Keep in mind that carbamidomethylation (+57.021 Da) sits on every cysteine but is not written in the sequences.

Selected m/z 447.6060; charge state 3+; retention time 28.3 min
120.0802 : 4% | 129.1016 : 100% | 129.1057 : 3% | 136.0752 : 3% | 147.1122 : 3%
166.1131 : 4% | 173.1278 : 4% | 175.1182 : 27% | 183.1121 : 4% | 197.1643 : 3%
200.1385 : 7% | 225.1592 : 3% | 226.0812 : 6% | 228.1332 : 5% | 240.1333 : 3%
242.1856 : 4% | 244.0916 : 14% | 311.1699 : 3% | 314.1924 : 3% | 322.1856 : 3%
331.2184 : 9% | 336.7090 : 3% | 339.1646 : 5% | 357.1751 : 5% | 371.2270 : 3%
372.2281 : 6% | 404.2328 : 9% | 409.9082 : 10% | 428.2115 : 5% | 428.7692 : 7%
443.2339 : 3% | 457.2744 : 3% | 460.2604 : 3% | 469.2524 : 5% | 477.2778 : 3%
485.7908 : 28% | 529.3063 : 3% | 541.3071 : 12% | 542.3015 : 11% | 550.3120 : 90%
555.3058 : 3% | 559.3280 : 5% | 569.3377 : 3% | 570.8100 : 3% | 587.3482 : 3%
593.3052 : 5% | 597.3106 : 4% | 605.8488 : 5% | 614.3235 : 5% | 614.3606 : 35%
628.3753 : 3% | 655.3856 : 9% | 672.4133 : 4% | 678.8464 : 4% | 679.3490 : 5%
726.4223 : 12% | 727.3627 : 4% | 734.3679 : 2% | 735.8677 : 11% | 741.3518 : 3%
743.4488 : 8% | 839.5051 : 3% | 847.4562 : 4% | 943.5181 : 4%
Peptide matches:
#1 LKENIAIVERR, secure, 99%
Mods: none | Molecular formula: C58H105N19O17 | Calculated monoisotopic mass: 1339.7936 Da | Precursor error: +1.9 ppm
Matched peaks:
120.0802 : 4% n/a | 129.1016 : 100% n/a | 129.1057 : 3% n/a | 136.0752 : 3% n/a | 147.1122 : 3% n/a
166.1131 : 4% y2²⁺ | 173.1278 : 4% n/a | 175.1182 : 27% y1 | 183.1121 : 4% n/a | 197.1643 : 3% n/a
200.1385 : 7% internal-NI-CO | 225.1592 : 3% b2-NH3 | 226.0812 : 6% internal-EN-H2O | 228.1332 : 5% internal-NI | 240.1333 : 3% n/a
242.1856 : 4% b2 | 244.0916 : 14% internal-EN | 311.1699 : 3% n/a | 314.1924 : 3% y2-NH3 | 322.1856 : 3% n/a
331.2184 : 9% y2 | 336.7090 : 3% y5²⁺ | 339.1646 : 5% internal-ENI-H2O | 357.1751 : 5% internal-ENI | 371.2270 : 3% b3
372.2281 : 6% y6²⁺ | 404.2328 : 9% n/a | 409.9082 : 10% y10³⁺ | 428.2115 : 5% internal-ENIA | 428.7692 : 7% y7²⁺
443.2339 : 3% y3-NH3 | 457.2744 : 3% n/a | 460.2604 : 3% y3 | 469.2524 : 5% n/a | 477.2778 : 3% y8-NH3²⁺
485.7908 : 28% y8²⁺ | 529.3063 : 3% n/a | 541.3071 : 12% y9-H2O²⁺ | 542.3015 : 11% y4-NH3 | 550.3120 : 90% y9²⁺
555.3058 : 3% n/a | 559.3280 : 5% y4 | 569.3377 : 3% n/a | 570.8100 : 3% n/a | 587.3482 : 3% n/a
593.3052 : 5% n/a | 597.3106 : 4% n/a | 605.8488 : 5% y10-NH3²⁺ | 614.3235 : 5% n/a | 614.3606 : 35% y10²⁺
628.3753 : 3% n/a | 655.3856 : 9% y5-NH3 | 672.4133 : 4% y5 | 678.8464 : 4% n/a | 679.3490 : 5% n/a
726.4223 : 12% y6-NH3 | 727.3627 : 4% n/a | 734.3679 : 2% n/a | 735.8677 : 11% n/a | 741.3518 : 3% n/a
743.4488 : 8% y6 | 839.5051 : 3% y7-NH3 | 847.4562 : 4% n/a | 943.5181 : 4% n/a

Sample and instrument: Taxon: Homo sapiens. Conditions of this sample: clinical group: histologically normal; time: fetal; material: heart; extract: basic reversed-phase peptide fractionation; method: basic reversed-phase fractionation, LTQ Orbitrap Elite; fraction: 28. Fragmented using HCD.